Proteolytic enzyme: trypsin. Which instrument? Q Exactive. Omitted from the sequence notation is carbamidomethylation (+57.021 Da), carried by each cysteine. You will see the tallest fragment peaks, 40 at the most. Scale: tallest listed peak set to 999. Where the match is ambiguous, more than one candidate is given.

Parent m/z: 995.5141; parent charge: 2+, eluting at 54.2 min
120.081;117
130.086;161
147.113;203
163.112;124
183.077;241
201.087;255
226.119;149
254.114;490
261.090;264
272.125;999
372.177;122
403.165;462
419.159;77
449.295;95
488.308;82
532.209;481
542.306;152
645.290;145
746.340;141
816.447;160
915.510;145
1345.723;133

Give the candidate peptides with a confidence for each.
(+42.01)-ASAMELTSEIVAQEELVK (confident, 99%)

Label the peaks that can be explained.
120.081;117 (none)
130.086;161 (y1-NH3)
147.113;203 (y1)
163.112;124 (none)
183.077;241 (b2-H2O)
201.087;255 (b2)
226.119;149 (none)
254.114;490 (b3-H2O)
261.090;264 (internal-ME)
272.125;999 (b3)
372.177;122 (internal-EEL)
403.165;462 (b4)
419.159;77 (internal-SAME)
449.295;95 (none)
488.308;82 (y4)
532.209;481 (b5)
542.306;152 (none)
645.290;145 (b6)
746.340;141 (b7)
816.447;160 (y7)
915.510;145 (y8)
1345.723;133 (y12)

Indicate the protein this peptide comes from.
Tryptophan--tRNA ligase, cytoplasmic (WARS1, A0A9L0R368), residues 2 to 19.

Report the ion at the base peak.
m/z 272.125 is labelled b3, which refers to the first 3 residues (ASA), charge 1+.